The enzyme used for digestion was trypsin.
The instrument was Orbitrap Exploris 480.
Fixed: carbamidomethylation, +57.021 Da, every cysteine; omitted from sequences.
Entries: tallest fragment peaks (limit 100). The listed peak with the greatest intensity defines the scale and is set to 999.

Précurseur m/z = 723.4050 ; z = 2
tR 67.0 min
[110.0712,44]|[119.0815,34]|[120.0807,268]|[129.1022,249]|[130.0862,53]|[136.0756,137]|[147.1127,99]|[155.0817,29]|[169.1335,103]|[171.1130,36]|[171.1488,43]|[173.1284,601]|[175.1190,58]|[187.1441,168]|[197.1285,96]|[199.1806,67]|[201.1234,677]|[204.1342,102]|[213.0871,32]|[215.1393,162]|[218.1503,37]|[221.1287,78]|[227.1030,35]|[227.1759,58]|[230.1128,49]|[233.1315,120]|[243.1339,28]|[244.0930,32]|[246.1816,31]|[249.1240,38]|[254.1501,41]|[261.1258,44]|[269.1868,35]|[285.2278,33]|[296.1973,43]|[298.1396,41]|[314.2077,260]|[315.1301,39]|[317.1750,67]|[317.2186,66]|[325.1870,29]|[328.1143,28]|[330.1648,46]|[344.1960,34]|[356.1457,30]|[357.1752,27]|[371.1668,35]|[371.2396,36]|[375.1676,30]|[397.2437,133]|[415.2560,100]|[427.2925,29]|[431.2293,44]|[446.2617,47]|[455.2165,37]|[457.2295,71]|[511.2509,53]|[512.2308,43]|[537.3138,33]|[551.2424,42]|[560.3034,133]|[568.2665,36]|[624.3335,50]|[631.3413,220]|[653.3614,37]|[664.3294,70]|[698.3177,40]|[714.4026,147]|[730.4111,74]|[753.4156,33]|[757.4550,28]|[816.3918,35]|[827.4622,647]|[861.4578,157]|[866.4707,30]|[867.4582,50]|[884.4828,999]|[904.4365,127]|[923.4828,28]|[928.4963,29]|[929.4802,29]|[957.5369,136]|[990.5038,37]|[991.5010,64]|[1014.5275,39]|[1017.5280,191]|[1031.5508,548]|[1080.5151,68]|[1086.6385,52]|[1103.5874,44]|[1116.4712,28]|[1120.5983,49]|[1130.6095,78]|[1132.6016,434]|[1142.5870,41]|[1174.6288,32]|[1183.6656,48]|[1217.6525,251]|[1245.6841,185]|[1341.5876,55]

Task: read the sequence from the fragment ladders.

The precursor, m/z 723.4050 with charge state 2+, has neutral mass 1444.795 Da.

y fragments, read from the C-terminus, starting with one water and one proton (19.018):
y1 147.1127: +128.0949 = K
y2 204.1342: +57.0215 = G
y3 317.2186: +113.0844 = L/I
y4 446.2617: +129.0431 = E
y5 560.3034: +114.0417 = N
y6 631.3413: +71.0379 = A
y7 730.4111: +99.0698 = V
y8 827.4622: +97.0511 = P
y9 884.4828: +57.0206 = G
y10 1031.5508: +147.0680 = F
y11 1132.6016: +101.0508 = T
y12 1245.6841: +113.0825 = L/I
Going from the last y ion to the whole peptide (MH+): 200.12 = possibly L/I + S, or T + V (order not shown)

Series: b; read from: N-terminus; start: a proton (1.007):
b2 201.1234: +200.1161 = possibly L/I + S, or T + V (order not shown)
b3 314.2077: +113.0843 = L/I
b4 415.2560: +101.0483 = T

Partial sequence: {200.1161}LTFGPVANELGK. L is written for L/I.

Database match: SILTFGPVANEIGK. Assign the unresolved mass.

200.1161 Da is SI, whose residues add up to 200.116.
Total: 1444.793 Da calculated, 1444.795 Da from the precursor.

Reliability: 99%
Labelled peaks: y1 (147.1127) | y2 (204.1342) | y3 (317.2186) | y4 (446.2617) | y5 (560.3034) | y6 (631.3413) | y7 (730.4111) | y8 (827.4622) | y9 (884.4828) | y10 (1031.5508) | y11 (1132.6016) | y12 (1245.6841) | b2 (201.1234) | b3 (314.2077) | b4 (415.2560) | y1-H2O (129.1022) | y1-NH3 (130.0862) | y9-H2O (866.4707) | y9-NH3 (867.4582) | y10-NH3 (1014.5275) | b3-H2O (296.1973) | b4-H2O (397.2437) | a2 (173.1284) | precursor-H2O^2 (714.4026) | internal GP (155.0817) | internal PV-CO (169.1335) | internal VA (171.1130) | internal LT-CO (187.1441) | internal PV (197.1285) | internal IL-CO (199.1806) | internal LT (215.1393) | internal TF-CO (221.1287) | internal IL (227.1759) | internal EI (243.1339) | internal NE (244.0930) | internal TF (249.1240) | internal GPV (254.1501) | internal ANE (315.1301) | internal GPVA (325.1870) | internal NEI (357.1752) | internal PVANE (511.2509) | internal PVANEI (624.3335) | imm. F (120.0807)